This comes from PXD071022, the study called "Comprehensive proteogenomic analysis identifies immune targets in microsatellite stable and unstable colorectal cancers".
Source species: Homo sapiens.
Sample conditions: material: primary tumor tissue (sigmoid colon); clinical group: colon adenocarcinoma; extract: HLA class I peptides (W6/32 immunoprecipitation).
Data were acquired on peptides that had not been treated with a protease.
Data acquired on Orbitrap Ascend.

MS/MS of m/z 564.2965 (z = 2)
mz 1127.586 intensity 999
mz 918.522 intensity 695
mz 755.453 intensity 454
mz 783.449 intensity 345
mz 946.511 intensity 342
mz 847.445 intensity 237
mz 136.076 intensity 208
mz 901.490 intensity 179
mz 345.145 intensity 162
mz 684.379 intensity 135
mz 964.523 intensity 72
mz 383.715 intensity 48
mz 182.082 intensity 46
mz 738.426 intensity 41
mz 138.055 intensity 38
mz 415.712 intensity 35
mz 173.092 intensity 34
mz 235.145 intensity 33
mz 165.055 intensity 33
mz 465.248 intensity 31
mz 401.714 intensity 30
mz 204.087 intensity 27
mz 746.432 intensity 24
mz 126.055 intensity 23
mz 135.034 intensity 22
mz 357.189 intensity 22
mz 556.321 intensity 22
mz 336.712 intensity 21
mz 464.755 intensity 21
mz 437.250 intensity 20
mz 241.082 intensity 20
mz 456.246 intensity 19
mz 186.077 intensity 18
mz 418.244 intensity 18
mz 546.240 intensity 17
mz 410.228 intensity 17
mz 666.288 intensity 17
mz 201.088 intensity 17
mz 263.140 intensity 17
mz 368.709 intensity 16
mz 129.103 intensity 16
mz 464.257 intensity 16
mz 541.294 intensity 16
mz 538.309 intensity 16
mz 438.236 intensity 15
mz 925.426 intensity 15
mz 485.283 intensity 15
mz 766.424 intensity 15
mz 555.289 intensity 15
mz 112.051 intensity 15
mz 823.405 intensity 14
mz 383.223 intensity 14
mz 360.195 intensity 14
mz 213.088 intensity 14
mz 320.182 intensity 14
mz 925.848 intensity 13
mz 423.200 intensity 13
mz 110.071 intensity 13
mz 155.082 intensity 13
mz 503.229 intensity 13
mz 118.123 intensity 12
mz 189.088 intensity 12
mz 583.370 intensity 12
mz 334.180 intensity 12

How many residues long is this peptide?
9 residues long.

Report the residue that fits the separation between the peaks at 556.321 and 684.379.
gap=128.058; residue=glutamine (Q); residue mass=128.059

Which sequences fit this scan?
  AERKAQVYY (confidence 99%)

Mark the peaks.
136.076 [Y immonium] | 173.092 [a_2] | 182.082 [y_1] | 201.088 [b_2] | 334.180 [b_6-NH3^2] | 345.145 [y_2] | 357.189 [b_3] | 383.223 [b_7-H2O^2] | 383.715 [b_7-NH3^2] | 464.257 [y_7^2] | 464.755 [b_8-H2O^2] | 465.248 [b_8-NH3^2] | 485.283 [b_4] | 538.309 [b_5-H2O] | 555.289 [parent-H2O^2] | 556.321 [b_5] | 684.379 [b_6] | 755.453 [a_7] | 766.424 [b_7-NH3] | 783.449 [b_7] | 918.522 [a_8] | 946.511 [b_8] | 1127.586 [parent]

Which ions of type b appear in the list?
b2, b3, b4, b5, b6, b7 and b8.

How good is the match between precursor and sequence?
Calculation gives m/z 564.2958, hence an error of +1.2 ppm.